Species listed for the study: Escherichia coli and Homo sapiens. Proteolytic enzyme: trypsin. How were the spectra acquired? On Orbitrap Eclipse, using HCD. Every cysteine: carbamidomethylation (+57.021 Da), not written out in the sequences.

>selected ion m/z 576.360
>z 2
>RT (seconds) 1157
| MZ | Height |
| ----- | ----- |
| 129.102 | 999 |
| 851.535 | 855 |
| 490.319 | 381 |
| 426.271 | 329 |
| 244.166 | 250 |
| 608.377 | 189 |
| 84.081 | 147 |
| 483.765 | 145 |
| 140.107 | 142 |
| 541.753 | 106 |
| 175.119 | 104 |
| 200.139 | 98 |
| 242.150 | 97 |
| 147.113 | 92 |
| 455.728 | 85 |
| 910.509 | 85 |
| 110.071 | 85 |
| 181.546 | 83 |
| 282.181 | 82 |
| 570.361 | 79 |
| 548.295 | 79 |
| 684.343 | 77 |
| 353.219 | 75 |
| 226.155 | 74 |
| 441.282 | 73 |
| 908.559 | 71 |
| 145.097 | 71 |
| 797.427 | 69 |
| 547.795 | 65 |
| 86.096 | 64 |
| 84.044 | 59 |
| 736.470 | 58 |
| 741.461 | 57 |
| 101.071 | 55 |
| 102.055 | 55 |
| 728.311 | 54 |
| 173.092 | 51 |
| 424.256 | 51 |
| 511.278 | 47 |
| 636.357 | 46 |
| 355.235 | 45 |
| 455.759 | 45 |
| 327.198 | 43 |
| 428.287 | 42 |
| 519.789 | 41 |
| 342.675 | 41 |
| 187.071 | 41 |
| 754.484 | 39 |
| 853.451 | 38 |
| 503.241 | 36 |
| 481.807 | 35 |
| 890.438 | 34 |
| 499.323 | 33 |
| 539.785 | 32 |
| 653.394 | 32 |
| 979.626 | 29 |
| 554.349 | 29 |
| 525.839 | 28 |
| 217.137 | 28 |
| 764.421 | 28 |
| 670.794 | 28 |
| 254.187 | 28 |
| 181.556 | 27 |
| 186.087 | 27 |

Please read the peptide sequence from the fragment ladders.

Precursor m/z = 576.360, charge = 2+, neutral mass = 1150.705 Da.

y series, C-terminal residue first, counted from water plus a proton (19.018):
y1 147.113: +128.095 = K
y2 244.166: +97.053 = P
y? 428.287: +184.121 = perhaps A + L/I (order unknown)
y? 499.323: +71.036 = A
y? 570.361: +71.038 = A
y? 754.484: +184.123 = perhaps A + L/I (order unknown)
y? 851.535: +97.051 = P
y? 979.626: +128.091 = K
Delta (MH+ - last y): 172.09 = perhaps A + T (order unknown)

b fragments, read from the N-terminus, starting with one proton (1.007):
b2 173.092: +172.085 = perhaps A + T (order unknown)
b? 653.394: +480.302 = an open gap
b? 908.559: +255.165 = perhaps R + V (order unknown)
Delta mass, final b ion to full peptide (MH+ minus water): 225.14 = perhaps K + P (order unknown)

Sequence with mass gaps: <172.085>KP<184.123>AA<184.121>PK.

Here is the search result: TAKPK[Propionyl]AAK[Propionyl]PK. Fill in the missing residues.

172.085 = TA (calculated 172.085)
184.123 = K[Propionyl] (calculated 184.121)
184.121 = K[Propionyl] (calculated 184.121)
Calculated mass 1150.707 Da; observed 1150.705 Da.

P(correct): 90%
Fragment annotation: 84.081: K-NH3 immonium, 129.102: y1-H2O, 145.097: a2, 147.113: y1, 173.092: b2, 226.155: y2-H2O, 244.166: y2, 353.219: int PK[Propionyl]A, 424.256: int PK[Propionyl]AA, 426.271: y7++, 428.287: y3, 481.807: y8-NH3++, 490.319: y8++, 499.323: y4, 525.839: y9++, 570.361: y5, 608.377: int PK[Propionyl]AAK[Propionyl], 653.394: b6, 754.484: y6, 851.535: y7, 908.559: b8, 979.626: y8